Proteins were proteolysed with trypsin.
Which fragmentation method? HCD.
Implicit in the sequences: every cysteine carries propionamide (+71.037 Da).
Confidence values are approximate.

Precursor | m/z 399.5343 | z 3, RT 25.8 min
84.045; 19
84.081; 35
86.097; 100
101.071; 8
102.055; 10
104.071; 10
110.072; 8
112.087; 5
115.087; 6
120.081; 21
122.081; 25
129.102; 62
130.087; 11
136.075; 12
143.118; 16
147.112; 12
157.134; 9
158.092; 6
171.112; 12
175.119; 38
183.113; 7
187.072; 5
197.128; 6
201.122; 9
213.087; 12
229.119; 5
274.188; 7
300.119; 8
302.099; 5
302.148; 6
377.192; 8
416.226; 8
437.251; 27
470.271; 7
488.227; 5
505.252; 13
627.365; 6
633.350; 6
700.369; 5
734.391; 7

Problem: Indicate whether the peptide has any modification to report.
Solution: Yes. Modification entry: oxidation on W8.

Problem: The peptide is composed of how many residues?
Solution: Length: 9 residues.

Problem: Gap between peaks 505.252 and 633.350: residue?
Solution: The match is lysine (K): gap 128.098, residue mass 128.095.

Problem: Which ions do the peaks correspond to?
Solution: [(175.119, "y1"), (377.192, "y2"), (505.252, "y3"), (633.350, "y4"), (734.391, "y5"), (416.226, "y6 2+"), (158.092, "y1-NH3"), (488.227, "y3-NH3"), (84.045, "immonium Q-NH3"), (84.081, "immonium K-NH3"), (101.071, "immonium Q"), (112.087, "immonium R-NH3"), (120.081, "immonium F")]

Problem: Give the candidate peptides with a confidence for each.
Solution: MFSPTKQW[Oxidation]R
Confidence: 90%

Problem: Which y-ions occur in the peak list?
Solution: y1, y2, y3, y4, y5 and y6.

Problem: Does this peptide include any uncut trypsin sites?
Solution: n = 1; after K6.